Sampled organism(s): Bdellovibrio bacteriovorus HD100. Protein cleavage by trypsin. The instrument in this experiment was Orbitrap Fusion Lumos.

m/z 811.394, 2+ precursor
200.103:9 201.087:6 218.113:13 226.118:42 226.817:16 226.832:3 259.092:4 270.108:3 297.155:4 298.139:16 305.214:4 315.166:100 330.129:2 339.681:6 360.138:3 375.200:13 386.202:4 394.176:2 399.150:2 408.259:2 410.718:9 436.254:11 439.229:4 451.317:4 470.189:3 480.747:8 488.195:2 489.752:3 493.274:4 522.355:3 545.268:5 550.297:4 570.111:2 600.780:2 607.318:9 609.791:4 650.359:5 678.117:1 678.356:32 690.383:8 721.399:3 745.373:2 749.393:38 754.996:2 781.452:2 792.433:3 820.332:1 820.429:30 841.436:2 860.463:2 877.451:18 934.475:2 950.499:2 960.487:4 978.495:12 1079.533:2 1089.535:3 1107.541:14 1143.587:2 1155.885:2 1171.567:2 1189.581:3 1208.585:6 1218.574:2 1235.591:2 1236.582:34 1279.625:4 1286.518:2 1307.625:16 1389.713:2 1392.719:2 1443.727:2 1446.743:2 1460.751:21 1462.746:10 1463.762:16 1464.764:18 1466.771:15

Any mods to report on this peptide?
Yes, a TMTpro tag on the N-terminus.

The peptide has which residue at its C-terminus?
Alanine (A)

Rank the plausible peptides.
[TMTpro]-MGGGAAAGTEEAPQA [very strong, 99%]

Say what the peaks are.
218.113	y2
315.166	y3
386.202	y4
436.254	b1
493.274	b2
550.297	b3
607.318	b4
678.356	b5
749.393	b6
820.429	b7
877.451	b8
978.495	b9
1107.541	b10
1236.582	b11
1307.625	b12
200.103	y2-H2O
201.087	y2-NH3
297.155	y3-H2O
298.139	y3-NH3
960.487	b9-H2O
1089.535	b10-H2O
1218.574	b11-H2O
408.259	a1
650.359	a5
721.399	a6
792.433	a7
950.499	a9
1208.585	a11
1279.625	a12
226.118	internal PQ
259.092	internal EE
330.129	internal EEA
360.138	internal TEE
305.214	cleaved tag

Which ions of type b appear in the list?
b1, b2, b3, b4, b5, b6, b7, b8, b9, b10, b11 and b12.

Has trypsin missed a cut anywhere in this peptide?
Missed sites: 0.

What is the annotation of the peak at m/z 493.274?
You are looking at b2 at m/z 493.274, which corresponds to the first 2 residues (MG), charge 1+.

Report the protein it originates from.
Large ribosomal subunit protein uL10 (rplJ, Q6MJ05), residues 168 to 182.